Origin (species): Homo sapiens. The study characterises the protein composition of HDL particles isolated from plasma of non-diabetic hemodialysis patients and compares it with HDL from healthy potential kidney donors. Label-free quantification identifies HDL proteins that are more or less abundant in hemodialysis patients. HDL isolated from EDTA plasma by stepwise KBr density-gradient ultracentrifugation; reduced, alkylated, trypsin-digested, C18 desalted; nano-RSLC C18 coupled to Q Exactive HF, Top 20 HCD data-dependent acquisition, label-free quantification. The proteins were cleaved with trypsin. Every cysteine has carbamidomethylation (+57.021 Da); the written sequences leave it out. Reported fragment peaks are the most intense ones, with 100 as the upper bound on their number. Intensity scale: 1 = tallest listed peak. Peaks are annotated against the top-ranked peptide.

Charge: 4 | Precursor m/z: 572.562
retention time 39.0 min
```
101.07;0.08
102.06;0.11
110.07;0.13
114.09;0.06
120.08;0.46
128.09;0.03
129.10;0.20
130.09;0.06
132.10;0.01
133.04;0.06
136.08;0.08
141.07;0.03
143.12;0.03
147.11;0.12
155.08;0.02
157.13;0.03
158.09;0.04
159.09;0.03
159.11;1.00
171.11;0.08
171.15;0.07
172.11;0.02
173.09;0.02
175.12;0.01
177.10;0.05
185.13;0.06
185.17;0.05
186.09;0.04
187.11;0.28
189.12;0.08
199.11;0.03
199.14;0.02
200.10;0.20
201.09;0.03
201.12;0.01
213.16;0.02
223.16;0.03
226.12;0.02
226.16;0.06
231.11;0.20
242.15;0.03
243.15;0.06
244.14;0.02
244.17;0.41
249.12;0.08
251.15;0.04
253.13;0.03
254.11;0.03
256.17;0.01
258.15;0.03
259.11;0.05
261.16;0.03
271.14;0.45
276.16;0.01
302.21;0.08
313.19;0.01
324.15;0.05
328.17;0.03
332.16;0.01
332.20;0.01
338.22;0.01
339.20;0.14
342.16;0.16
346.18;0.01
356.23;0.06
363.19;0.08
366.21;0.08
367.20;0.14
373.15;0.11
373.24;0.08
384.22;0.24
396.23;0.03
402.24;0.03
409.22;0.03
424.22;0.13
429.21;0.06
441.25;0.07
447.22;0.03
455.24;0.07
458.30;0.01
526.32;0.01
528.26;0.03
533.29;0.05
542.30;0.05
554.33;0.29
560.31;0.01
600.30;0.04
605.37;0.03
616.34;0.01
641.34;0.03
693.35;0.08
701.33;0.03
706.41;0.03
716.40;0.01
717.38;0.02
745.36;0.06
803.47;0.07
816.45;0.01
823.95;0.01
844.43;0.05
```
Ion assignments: Imm-Q (101.07), Imm-E (102.06), Imm-H (110.07), Imm-F (120.08), y1-18 (129.10), y1-17 (130.09), y1 (147.11), a2 (159.11), b2 (187.11), b3-18 (226.12), y2-18 (226.16), y2 (244.17), int PTF-18 (328.17), int GFH (342.16), int PTF (346.18), y7^2 (402.24), int PTFT (447.22), int GFHL (455.24), y4 (458.30), b5 (528.26), int PTFTI (560.31), y5 (605.37), b6 (641.34), b12^2 (693.35), y6 (706.41), int PSREFQ (745.36), y7 (803.47), y14^2 (823.95)
Putative peptide: SVGFHLPSREFQVPTFTIPK, probability 0.99
Bonds covered: 10 of 19; Species: Homo sapiens; Neutral mass: 2286.219 Da; Order not fixed by the main ion series: S1-V2, G3-H5, P7-Q12, T17-I18